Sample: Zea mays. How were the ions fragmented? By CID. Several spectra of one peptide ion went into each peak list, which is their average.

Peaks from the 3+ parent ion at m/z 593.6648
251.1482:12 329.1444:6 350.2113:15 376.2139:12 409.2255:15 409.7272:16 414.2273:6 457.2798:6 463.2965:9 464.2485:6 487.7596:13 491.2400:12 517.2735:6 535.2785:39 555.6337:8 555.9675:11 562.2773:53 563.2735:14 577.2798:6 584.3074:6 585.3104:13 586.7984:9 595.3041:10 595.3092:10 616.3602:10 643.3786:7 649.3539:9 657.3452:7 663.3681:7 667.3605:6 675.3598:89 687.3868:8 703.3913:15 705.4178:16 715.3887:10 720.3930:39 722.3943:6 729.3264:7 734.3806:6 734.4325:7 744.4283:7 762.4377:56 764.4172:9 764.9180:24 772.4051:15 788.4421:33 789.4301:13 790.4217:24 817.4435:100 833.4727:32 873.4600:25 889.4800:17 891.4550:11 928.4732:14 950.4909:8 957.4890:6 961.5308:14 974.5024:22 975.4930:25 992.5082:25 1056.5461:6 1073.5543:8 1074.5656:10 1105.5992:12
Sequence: LHVIELGAQ[Deamidated]PGKPGFSK, 99%
Modified residues: deamidation on Q9
Monoisotopic mass: 1777.9727 Da
Share of listed intensity explained: 41%
Order not fixed by the main ion series: E5-L6, P13-K17
Fragment annotation: {"b2": 251.1482, "b3": 350.2113, "y8++": 409.2255, "b4": 463.2965, "y5-H2O": 517.2735, "y5": 535.2785, "y16+++": 555.9675, "PGKPGF internal": 584.3074, "y12-H2O++": 585.3104, "y6": 663.3681, "b6": 705.4178, "y7": 720.3930, "b7-H2O": 744.4283, "b7": 762.4377, "b15-H2O++": 764.4172, "y15++": 764.9180, "y8": 817.4435, "b8": 833.4727, "y9-H2O": 928.4732, "y11-H2O": 1056.5461}